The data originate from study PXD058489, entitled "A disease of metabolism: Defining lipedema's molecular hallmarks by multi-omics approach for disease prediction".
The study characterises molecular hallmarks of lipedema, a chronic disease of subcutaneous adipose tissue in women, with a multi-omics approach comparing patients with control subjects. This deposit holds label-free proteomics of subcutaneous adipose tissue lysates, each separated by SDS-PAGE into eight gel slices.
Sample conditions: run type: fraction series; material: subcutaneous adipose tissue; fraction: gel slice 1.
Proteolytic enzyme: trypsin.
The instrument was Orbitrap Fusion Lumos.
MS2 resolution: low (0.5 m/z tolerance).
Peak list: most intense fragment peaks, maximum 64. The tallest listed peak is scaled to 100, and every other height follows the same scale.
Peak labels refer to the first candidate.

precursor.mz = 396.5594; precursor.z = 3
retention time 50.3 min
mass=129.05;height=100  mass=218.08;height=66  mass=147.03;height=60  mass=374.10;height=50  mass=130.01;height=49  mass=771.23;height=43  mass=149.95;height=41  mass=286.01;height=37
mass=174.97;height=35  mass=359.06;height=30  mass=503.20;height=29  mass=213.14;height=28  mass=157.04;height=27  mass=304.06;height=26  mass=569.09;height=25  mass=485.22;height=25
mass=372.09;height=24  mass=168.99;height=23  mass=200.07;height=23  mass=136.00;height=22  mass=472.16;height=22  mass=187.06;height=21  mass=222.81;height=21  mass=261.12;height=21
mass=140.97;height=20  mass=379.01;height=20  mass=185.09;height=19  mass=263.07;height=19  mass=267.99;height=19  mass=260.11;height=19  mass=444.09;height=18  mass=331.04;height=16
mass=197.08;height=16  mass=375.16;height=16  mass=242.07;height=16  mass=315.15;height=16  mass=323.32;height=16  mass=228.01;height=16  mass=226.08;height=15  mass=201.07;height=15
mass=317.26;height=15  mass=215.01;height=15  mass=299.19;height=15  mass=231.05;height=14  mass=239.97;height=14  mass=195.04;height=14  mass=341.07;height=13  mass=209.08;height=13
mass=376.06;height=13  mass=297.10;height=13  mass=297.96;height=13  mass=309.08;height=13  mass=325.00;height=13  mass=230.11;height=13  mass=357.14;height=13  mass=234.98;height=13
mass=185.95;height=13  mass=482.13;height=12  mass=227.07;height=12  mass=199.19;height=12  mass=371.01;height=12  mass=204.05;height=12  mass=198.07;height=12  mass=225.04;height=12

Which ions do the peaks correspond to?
{"129.05": "y1-18", "147.03": "y1", "200.07": "y2-18", "218.08": "y2", "230.11": "b2", "317.26": "y3", "341.07": "b3-18", "357.14": "y4-17", "359.06": "b3", "374.10": "y4", "375.16": "y4 M+1", "472.16": "b4", "503.20": "y5"}

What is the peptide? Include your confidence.
KTEINVEGVAK, 99%

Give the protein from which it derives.
Cordon-bleu protein-like 1 (COBLL1, Q53SF7), residues 541 to 551.

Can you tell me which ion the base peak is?
For m/z 129.05, the assignment is y1-18: the last residue (K), charge 1+ after loss of water.